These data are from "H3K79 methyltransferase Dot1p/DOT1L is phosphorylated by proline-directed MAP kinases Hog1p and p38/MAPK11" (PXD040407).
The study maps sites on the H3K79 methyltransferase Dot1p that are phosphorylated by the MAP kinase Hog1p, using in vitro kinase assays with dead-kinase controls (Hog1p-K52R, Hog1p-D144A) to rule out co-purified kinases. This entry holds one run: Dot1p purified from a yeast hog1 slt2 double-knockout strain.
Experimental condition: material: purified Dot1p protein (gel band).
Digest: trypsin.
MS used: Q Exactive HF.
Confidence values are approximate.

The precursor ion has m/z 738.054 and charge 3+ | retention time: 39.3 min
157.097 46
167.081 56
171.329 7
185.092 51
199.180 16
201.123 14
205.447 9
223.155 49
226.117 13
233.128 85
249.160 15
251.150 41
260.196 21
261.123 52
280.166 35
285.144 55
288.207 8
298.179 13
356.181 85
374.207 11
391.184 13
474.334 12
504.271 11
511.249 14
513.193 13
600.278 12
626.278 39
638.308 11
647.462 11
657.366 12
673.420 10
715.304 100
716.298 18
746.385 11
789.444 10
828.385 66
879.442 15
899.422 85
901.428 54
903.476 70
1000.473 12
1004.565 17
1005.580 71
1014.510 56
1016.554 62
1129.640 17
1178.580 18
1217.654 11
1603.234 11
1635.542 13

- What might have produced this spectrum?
  1) HISFDDLAPSLIDDQATIIK 99%

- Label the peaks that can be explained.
  260.20	y2
474.33	y4
673.42	y6
903.48	y8
1016.55	y9
1129.64	y10
657.37	y12²⁺
251.15	b2
600.28	b5
715.30	b6
828.39	b7
899.42	b8
1178.58	b11-H2O
223.16	a2

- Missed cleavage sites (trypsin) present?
  The peptide contains none.

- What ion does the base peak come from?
  m/z 715.304: b6, the first 6 residues (HISFDD), charge 1+.

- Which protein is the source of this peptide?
  Uncharacterized protein YGR237C (YGR237C, P50089), residues 10 to 29.